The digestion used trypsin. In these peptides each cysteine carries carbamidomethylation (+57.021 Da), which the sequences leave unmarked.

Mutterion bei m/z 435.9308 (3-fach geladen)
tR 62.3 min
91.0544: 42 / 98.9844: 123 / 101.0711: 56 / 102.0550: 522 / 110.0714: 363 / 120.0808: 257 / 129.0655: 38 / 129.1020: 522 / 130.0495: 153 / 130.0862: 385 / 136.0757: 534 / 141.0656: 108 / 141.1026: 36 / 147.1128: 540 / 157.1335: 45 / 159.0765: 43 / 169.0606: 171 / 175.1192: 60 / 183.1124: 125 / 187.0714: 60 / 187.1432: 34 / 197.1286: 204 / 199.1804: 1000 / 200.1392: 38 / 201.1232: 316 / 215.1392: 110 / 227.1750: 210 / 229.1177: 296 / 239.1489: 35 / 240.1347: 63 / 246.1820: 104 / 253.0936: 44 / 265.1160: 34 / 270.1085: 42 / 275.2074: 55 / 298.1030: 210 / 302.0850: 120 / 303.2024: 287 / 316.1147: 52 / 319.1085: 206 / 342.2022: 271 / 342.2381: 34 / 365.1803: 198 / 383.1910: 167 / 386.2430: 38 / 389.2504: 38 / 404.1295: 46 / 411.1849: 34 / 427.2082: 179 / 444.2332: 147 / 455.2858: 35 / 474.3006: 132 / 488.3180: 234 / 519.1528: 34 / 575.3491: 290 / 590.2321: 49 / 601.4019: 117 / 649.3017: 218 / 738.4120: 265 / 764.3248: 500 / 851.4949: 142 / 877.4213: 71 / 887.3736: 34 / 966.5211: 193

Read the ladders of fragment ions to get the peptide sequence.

Precursor (3+) at m/z 435.9308: neutral mass 1304.771 Da.

From the C-terminus, the y series, with water plus one proton (19.018) as its origin:
y1 147.1128: +128.0950 = K
y2 275.2074: +128.0946 = K
y4 474.3006: +199.0932 = perhaps A + Q (order unknown)
y5 575.3491: +101.0485 = T
y6 738.4120: +163.0629 = Y
y7 851.4949: +113.0829 = L/I
y8 966.5211: +115.0262 = D
The whole peptide (MH+) lies 339.26 above the last y ion, matching residues not identified by this step

The b ladder begins at 1.007 (a proton) and is read from the N-terminus:
b2 227.1750: +226.1677 = a mass that would fit L/I + L/I
b4 455.2858: +228.1108 = perhaps D + L/I, or E + V, or M + P (order unknown)

Joining the ladders at b 227.1750 and y 966.5211: 113.09 = L/I

These steps get as far as {226.1677}LDLYT{199.0932}KK, leaving the gaps open. I and L are not distinguished.

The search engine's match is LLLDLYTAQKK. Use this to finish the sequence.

- LL: calculated 226.168, observed 226.1677
- AQ: calculated 199.096, observed 199.0932
Calculated mass 1304.770 Da; observed 1304.771 Da.

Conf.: near certain, 99%
Fragment matches: 147.1128 y1 | 275.2074 y2 | 474.3006 y4 | 575.3491 y5 | 738.4120 y6 | 851.4949 y7 | 966.5211 y8 | 227.1750 b2 | 455.2858 b4 | 129.1020 y1-H2O | 130.0862 y1-NH3 | 386.2430 y3-NH3 | 199.1804 a2 | 342.2022 int LLD | 101.0711 Q immonium | 136.0757 Y immonium